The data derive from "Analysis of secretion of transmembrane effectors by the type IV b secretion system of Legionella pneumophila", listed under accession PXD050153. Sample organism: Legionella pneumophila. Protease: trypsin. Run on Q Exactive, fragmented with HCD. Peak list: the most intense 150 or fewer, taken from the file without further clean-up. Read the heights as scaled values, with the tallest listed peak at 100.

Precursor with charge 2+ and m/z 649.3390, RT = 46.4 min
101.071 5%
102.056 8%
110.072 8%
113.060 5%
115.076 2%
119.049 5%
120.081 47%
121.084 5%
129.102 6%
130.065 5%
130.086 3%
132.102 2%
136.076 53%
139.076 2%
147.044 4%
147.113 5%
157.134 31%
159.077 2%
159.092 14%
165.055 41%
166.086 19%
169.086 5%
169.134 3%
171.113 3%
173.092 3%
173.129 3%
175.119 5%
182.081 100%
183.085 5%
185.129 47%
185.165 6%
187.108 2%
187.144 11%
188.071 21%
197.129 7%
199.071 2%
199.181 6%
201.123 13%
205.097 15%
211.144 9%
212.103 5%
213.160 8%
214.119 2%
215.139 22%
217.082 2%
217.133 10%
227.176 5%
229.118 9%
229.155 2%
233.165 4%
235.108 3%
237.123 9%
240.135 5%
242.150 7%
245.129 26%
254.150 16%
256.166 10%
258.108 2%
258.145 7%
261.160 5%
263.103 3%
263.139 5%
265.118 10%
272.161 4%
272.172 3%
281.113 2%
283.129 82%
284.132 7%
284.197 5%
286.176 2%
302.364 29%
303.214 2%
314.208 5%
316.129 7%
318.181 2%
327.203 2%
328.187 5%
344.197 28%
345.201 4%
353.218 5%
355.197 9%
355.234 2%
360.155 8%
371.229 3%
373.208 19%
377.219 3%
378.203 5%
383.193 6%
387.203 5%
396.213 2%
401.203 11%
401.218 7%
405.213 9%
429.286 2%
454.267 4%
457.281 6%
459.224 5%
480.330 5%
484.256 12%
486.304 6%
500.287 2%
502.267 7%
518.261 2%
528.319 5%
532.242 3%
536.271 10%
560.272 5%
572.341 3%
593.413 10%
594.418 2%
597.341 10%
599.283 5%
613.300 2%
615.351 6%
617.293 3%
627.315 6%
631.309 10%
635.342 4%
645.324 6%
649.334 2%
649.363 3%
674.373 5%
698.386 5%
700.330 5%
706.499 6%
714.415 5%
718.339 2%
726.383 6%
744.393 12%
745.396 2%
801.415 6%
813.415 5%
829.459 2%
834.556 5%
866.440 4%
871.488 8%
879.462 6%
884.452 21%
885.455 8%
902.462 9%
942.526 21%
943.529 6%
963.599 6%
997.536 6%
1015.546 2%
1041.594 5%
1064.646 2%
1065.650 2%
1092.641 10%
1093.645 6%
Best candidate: IATDPFVGTLTY (high, 99%)
Elemental formula: C61H92N12O19; Share of listed intensity explained: 55%; Cleavages seen: 9 of 11; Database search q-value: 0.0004; Taxon: Legionella pneumophila; Neutral mass: 1296.663 Da; Peptide ends: one end was not made by the enzyme
Annotated peaks:
* 120.081 = Imm-F
* 121.084 = Imm-F iso1
* 136.076 = Imm-Y
* 157.134 = a2
* 159.077 = int GT
* 173.092 = int AT
* 182.081 = y1
* 183.085 = y1 iso1
* 185.129 = b2
* 187.144 = int TL-CO
* 197.129 = int TL-H2O
* 199.071 = int TD-H2O
* 215.139 = int TL
* 217.082 = int TD
* 217.133 = int PF-CO
* 240.135 = int VGT-H2O
* 245.129 = int PF
* 254.150 = int GTL-H2O
* 258.145 = int VGT
* 265.118 = y2-H2O
* 272.161 = int GTL
* 283.129 = y2
* 284.132 = y2 iso1
* 286.176 = b3
* 344.197 = int PFV
* 345.201 = int PFV iso1
* 360.155 = int DPF
* 371.229 = int VGTL
* 373.208 = a4
* 378.203 = y3-H2O
* 383.193 = b4-H2O
* 396.213 = y3
* 401.203 = b4
* 401.218 = int PFVG
* 405.213 = int FVGT
* 459.224 = int DPFV
* 502.267 = int PFVGT
* 536.271 = y5-H2O
* 615.351 = int PFVGTL
* 627.315 = b6-H2O
* 635.342 = y6-H2O
* 645.324 = b6
* 649.334 = precursor++
* 726.383 = b7-H2O
* 744.393 = b7
* 745.396 = b7 iso1
* 801.415 = b8
* 879.462 = y8-H2O
* 884.452 = b9-H2O
* 885.455 = b9-H2O iso1
* 902.462 = b9
* 997.536 = b10-H2O
* 1015.546 = b10